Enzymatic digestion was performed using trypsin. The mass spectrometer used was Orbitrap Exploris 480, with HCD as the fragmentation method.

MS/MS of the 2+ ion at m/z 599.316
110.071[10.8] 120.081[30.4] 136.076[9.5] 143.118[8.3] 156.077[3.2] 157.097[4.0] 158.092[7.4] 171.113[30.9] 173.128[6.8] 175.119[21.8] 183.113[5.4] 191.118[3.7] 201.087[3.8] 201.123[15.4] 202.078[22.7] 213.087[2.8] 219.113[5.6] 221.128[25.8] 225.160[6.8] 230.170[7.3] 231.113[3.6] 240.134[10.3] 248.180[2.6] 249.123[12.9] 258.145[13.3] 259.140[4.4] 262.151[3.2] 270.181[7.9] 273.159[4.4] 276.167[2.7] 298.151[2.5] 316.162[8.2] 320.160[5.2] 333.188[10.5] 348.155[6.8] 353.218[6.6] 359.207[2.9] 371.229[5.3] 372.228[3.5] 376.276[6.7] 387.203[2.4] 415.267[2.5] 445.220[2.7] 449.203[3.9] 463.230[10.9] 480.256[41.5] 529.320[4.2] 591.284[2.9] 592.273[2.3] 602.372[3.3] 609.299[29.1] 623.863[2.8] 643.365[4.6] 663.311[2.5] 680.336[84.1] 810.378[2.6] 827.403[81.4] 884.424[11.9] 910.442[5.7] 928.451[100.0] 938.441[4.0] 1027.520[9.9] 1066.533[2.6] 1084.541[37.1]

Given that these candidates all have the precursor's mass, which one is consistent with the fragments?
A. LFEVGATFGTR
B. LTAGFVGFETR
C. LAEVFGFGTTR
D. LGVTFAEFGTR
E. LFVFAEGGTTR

Answer: D
The b and y ions that match come to 5 for A, 4 for B, 3 for C, 13 for D and 3 for E.

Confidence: confident
Peaks accounted for: 120.081 = imm F | 143.118 = a2+ | 157.097 = int(GV) | 158.092 = y1-NH3+ | 171.113 = b2+ | 173.128 = int(VT-CO) | 175.119 = y1+ | 183.113 = int(VT-H2O) | 191.118 = int(FA-CO) | 201.087 = int(AE) | 201.123 = int(VT) | 219.113 = int(FA) | 221.128 = int(TF-CO) | 231.113 = int(TF-H2O) | 240.134 = int(GVT-H2O) | 249.123 = int(TF) | 258.145 = int(GVT) | 259.140 = y2-NH3+ | 270.181 = b3+ | 276.167 = y2+ | 316.162 = y3-NH3+ | 320.160 = int(TFA) | 333.188 = y3+ | 348.155 = int(FAE) | 353.218 = b4-H2O+ | 371.229 = b4+ | 449.203 = int(TFAE) | 463.230 = y4-NH3+ | 480.256 = y4+ | 591.284 = y5-H2O+ | 592.273 = y5-NH3+ | 609.299 = y5+ | 663.311 = y6-NH3+ | 680.336 = y6+ | 810.378 = y7-NH3+ | 827.403 = y7+ | 910.442 = y8-H2O+ | 928.451 = y8+ | 1027.520 = y9+ | 1066.533 = y10-H2O+ | 1084.541 = y10+